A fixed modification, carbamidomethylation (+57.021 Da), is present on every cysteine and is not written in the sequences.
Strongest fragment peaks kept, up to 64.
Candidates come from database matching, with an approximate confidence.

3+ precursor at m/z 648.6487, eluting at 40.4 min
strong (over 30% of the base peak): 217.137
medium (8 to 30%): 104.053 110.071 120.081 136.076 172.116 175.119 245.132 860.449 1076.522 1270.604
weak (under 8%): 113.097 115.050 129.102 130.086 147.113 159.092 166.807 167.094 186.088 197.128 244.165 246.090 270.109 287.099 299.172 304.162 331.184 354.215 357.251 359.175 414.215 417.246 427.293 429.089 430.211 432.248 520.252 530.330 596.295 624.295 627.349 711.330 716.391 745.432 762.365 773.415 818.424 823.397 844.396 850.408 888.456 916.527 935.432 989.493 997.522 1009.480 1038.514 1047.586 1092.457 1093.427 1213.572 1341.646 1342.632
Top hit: MLGGMLAGHSESGGELIER 99%
Mods: none
Formula: C80H134N24O28S2
Calculated mass: 1942.9241 Da
Precursor error: +0.1 ppm
Share of listed intensity explained: 60%
Bond coverage: 14 of 18
Interpreted peaks:
217.137: a2
1076.522: y10
104.053: imm M
245.132: b2
860.449: y8
110.071: imm H
175.119: y1
1270.604: y12
850.408: y17++
989.493: y9
1341.646: y13
773.415: y7
359.175: b4
246.090: int. GGM
1213.572: y11
417.246: y3
304.162: y2
716.391: y6
115.050: int. GG
530.330: y4

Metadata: Taxon: Homo sapiens. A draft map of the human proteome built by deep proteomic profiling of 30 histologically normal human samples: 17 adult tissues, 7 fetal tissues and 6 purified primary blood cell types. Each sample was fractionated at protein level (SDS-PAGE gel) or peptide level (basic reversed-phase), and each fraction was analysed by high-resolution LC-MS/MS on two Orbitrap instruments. Recorded for this sample: clinical group: histologically normal; time: adult; material: CD4+ T cells; extract: basic reversed-phase peptide fractionation; method: basic reversed-phase fractionation, LTQ Orbitrap Velos; fraction: 21. The fragmentation method was HCD.